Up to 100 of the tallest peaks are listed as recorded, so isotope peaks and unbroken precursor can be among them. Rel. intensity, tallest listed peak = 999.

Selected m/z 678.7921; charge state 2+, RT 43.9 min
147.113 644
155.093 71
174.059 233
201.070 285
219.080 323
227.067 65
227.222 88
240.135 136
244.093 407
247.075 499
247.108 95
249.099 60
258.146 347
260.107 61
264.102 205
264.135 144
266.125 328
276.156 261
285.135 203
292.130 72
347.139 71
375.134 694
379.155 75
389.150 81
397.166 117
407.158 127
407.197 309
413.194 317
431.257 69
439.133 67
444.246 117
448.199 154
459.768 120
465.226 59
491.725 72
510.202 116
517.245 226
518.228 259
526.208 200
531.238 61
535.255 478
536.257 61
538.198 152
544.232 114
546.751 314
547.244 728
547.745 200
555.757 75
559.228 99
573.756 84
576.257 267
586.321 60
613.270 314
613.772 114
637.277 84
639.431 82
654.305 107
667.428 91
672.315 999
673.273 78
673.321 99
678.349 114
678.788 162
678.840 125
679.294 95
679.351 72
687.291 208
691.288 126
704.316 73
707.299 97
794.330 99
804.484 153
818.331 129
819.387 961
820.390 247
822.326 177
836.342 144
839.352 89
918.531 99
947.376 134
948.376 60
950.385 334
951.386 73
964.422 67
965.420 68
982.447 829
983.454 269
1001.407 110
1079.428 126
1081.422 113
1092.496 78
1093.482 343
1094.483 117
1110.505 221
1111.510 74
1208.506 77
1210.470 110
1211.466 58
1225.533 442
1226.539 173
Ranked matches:
#1 MDQYFHQMEK, 0.99
Modified residues: none
Chemical formula: C59H85N15O18S2
Precursor error: +4.3 ppm
Intensity explained: 78%
Bond coverage: 9 of 9
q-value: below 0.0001
From protein: Eukaryotic translation initiation factor 4 gamma 1a isoform X1 (eif4g1a, A0A8M3B020)
Taxon: Danio rerio
Measured neutral mass: 1355.570 Da
Identified fragments: y1 (147.113) | a2 (219.080) | internal DQ (244.093) | b2 (247.075) | y2-H2O (258.146) | internal QM (260.107) | internal QY-CO (264.135) | internal HQ (266.125) | y2 (276.156) | internal FH (285.135) | internal QY (292.130) | a3 (347.139) | b3 (375.134) | internal QME (389.150) | internal HQM (397.166) | internal DQY (407.158) | y3 (407.197) | internal FHQ (413.194) | internal YFH (448.199) | y7++ (491.725) | a4 (510.202) | y4-H2O (517.245) | y4-NH3 (518.228) | internal HQME (526.208) | y4 (535.255) | y4 M+1 (536.257) | b4 (538.198) | internal FHQM (544.232) | y8-H2O++ (546.751) | y8-NH3++ (547.244) | y8-NH3++ M+1 (547.745) | y8++ (555.757) | internal QYFH (576.257) | y9++ (613.270) | y9++ M+1 (613.772) | y5-H2O (654.305) | y5 (672.315) | y5 M+1 (673.321) | precursor++ (678.788) | precursor++ M+1 (679.294) | a6 (794.330) | y6 (819.387) | y6 M+1 (820.390) | b6 (822.326) | b7 (950.385) | b7 M+1 (951.386) | y7-NH3 (965.420) | y7 (982.447) | y7 M+1 (983.454) | b8 (1081.422) | y8-H2O (1092.496) | y8-NH3 (1093.482) | y8-NH3 M+1 (1094.483) | y8 (1110.505) | y8 M+1 (1111.510) | y9-NH3 (1208.506) | b9 (1210.470) | b9 M+1 (1211.466) | y9 (1225.533) | y9 M+1 (1226.539)

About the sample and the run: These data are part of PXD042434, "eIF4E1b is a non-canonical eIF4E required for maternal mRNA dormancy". Organism: Danio rerio. Digestion: trypsin. Fragmentation was carried out by HCD.